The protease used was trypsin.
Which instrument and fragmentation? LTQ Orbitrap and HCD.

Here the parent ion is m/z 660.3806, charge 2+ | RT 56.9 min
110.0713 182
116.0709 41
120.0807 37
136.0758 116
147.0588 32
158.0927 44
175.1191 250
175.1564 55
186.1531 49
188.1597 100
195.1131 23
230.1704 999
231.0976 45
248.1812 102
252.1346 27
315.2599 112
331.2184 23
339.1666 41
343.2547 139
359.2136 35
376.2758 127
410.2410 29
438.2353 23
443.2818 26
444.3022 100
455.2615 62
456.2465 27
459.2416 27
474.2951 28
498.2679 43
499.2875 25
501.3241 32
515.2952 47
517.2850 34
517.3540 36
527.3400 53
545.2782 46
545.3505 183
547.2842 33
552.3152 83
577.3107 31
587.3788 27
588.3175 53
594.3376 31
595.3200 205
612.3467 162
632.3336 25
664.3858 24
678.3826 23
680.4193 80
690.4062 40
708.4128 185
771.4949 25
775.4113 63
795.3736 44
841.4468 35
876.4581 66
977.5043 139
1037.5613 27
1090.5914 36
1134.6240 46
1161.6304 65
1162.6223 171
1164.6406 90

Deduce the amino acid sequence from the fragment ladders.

Converting the precursor at m/z 660.3806 (2+) to neutral mass gives 1318.747 Da.

For the y series, read from the C-terminus and start from water plus a proton (19.018):
y1 175.1191: +156.1013 = R
y 515.2952: +340.1761 = a gap that this step does not resolve
y 612.3467: +97.0515 = P
y 775.4113: +163.0646 = Y
y 876.4581: +101.0468 = T
y 977.5043: +101.0462 = T
Last y ion to whole peptide (MH+): 342.25 = L/I with the terminal +229.16

For the b series, read from the N-terminus and start from a proton (1.007):
b1 343.2547: +342.2474 = L/I with the terminal +229.16
b2 444.3022: +101.0475 = T
b3 545.3505: +101.0483 = T
b4 708.4128: +163.0623 = Y

Reading, N- to C-terminus: (+229.16)-LTTYP<gap 340.1761>R (unresolved stretches are given as masses). I and L are not distinguished.

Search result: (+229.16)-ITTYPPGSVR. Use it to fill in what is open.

340.1761 = PGSV (calculated 340.175)
The whole peptide comes to 1318.745 Da, against 1318.747 measured.

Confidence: 0.99
Assignments:
  175.12 y1+
  515.30 y5+
  612.35 y6+
  775.41 y7+
  876.46 y8+
  977.50 y9+
  343.25 b1+
  444.30 b2+
  545.35 b3+
  708.41 b4+
  158.09 y1-NH3+
  498.27 y5-NH3+
  594.34 y6-H2O+
  595.32 y6-NH3+
  527.34 b3-H2O+
  690.41 b4-H2O+
  315.26 a1+
  517.35 a3+
  680.42 a4+
  252.13 internal PPG
  339.17 internal PPGS
  438.24 internal PPGSV
  136.08 imm. Y
  230.17 tag ion